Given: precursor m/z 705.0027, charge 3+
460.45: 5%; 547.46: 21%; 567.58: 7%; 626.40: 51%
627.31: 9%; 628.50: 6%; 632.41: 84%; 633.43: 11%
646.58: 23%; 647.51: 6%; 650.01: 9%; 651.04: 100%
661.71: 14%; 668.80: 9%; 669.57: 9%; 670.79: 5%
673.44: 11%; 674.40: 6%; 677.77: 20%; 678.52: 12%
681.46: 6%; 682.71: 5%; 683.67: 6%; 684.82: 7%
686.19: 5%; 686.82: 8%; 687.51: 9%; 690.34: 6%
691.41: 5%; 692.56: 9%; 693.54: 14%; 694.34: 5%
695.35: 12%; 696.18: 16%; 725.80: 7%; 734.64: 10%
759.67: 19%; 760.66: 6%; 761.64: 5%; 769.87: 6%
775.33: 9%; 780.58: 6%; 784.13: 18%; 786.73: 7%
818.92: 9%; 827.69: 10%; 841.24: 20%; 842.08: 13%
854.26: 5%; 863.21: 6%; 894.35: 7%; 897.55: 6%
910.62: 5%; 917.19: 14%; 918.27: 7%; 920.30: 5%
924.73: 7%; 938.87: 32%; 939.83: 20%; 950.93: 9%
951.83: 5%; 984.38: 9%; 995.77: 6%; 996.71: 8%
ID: ADHEEVSEVDNELVSAIEK (0.99)
Mods: none; Formula: C88H141N23O37; Calculated monoisotopic mass: 2111.9859 Da; Order taken from the database: A1-V6, D10-E12, I17-E18
Ions assigned: {"y4": 460.45, "y5": 547.46, "y6": 646.58, "y6 iso1": 647.51, "y12(2+)": 673.44, "b6": 681.46, "b13(2+)": 734.64, "y7": 759.67, "y7 iso1": 760.66, "b14(2+)": 784.13, "b15(2+)": 827.69, "b16(2+)": 863.21, "b8": 897.55, "b18(2+)": 984.38, "b9": 996.71}

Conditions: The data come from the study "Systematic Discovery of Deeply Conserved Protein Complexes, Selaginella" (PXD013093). The sample under study is from Selaginella moellendorffii. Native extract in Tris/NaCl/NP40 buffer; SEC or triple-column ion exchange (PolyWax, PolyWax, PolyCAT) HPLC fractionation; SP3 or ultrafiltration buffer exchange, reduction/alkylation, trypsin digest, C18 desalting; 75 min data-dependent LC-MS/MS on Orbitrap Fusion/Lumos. Experimental condition: run type: fraction series; material: green tissue; extract: native protein extract, size exclusion chromatography; fraction: SEC fraction 23. For digestion, trypsin was used. MS/MS acquired on Orbitrap Fusion Lumos. Fragments were measured at unit resolution, so match them within 0.5 m/z.